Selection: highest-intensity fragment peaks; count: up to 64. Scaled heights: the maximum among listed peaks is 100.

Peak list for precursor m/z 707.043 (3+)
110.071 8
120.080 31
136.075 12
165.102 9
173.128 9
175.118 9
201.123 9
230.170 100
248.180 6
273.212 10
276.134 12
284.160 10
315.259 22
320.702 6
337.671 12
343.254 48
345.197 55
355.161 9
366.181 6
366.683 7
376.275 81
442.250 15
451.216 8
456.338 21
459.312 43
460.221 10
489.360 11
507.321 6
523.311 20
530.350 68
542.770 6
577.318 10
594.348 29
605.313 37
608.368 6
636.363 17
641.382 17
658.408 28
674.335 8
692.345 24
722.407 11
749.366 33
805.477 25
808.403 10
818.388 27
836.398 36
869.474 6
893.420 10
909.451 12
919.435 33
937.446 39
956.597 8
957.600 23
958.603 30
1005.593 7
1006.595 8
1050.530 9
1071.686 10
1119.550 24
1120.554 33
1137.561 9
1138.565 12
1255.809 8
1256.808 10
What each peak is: y1 +K(+229.16) at 376.275 | y2 +M(+15.99) at 523.311 | y3 +A at 594.348 | y4 +Q at 722.407 | y5 +F at 869.474 | b1 +(+229.16)-D at 345.197 | b2 +P at 442.250 | b3 +Y at 605.313 | b4 +S at 692.345 | b5 +G at 749.366 | b6 +S at 836.398 | b7 +T at 937.446 | b8 +I at 1050.530 | b9 +S at 1137.561 | y2-CH4SO at 459.312 | y3-CH4SO at 530.350 | y4-CH4SO at 658.408 | y5-CH4SO at 805.477 | y7-CH4SO at 1005.593 | b4-H2O at 674.335 | b6-H2O at 818.388 | b7-H2O at 919.435 | b9-H2O at 1119.550 | a3 at 577.318 | a6 at 808.403 | a7 at 909.451 | internal IS-CO at 173.128 | internal IS at 201.123 | internal FQ at 276.134 | F immonium at 120.080 | Y immonium at 136.075 | intact tag at 230.170 | y7-CH4SO isotope at 1006.595 | b9-H2O isotope at 1120.554 | b9 isotope at 1138.565
Sequences that fit:
* (+229.16)-DPYSGSTISLFQAM(+15.99)K(+229.16) [99%]
Intensity explained: 72%
Cleavages seen: 14 of 14
Residues whose order the peaks leave open: none

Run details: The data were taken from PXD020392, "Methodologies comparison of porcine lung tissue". The sample derives from Sus scrofa domesticus. Sample details: material: lung tissue; tmt mix: control and hydrogen sulfide inhalation lung samples; fraction: fraction 4. Proteolysis: trypsin. These are HCD spectra acquired on Orbitrap Fusion Lumos.